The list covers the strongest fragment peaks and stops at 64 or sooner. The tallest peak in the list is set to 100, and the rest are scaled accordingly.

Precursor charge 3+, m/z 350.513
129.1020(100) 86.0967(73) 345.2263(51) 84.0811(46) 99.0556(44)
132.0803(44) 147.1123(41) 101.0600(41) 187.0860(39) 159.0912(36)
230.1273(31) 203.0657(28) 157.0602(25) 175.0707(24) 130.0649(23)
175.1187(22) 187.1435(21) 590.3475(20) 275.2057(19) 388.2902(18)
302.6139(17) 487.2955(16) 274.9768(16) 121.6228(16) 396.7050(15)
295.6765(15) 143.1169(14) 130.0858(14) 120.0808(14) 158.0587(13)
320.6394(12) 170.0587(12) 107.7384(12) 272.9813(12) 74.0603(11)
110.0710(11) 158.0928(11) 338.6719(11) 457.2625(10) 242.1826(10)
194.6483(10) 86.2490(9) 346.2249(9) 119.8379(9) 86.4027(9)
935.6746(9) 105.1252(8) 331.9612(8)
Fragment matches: 147.1123 is y1 | 74.0603 is y1(2+) | 275.2057 is y2 | 388.2902 is y3 | 194.6483 is y3(2+) | 590.3475 is y5 | 295.6765 is y5(2+) | 396.7050 is y7(2+) | 129.1020 is y1-18 | 130.0858 is y1-17 | 230.1273 is a2 | 84.0811 is imm(K-17) | 86.0967 is imm(L/I) | 159.0912 is imm(W)
Sequences that fit:
1. AWSDSDLKK (prob. 99%)
PTMs: none | Share of listed intensity explained: 42% | Bonds covered: 5 of 8 | Protein: Stress response protein ish1 (ASPBRDRAFT_125142, A0A1L9UJN0) | Measured neutral mass: 1048.517 Da

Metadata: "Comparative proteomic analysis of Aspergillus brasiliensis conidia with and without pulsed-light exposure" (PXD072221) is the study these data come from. The sample comes from Aspergillus brasiliensis CBS 101740. Conditions of this sample: strain: CBS 101740; material: conidia; treatment: untreated control; dose: 0 J/cm2. Proteins were digested with trypsin. Instrument = Q Exactive HF.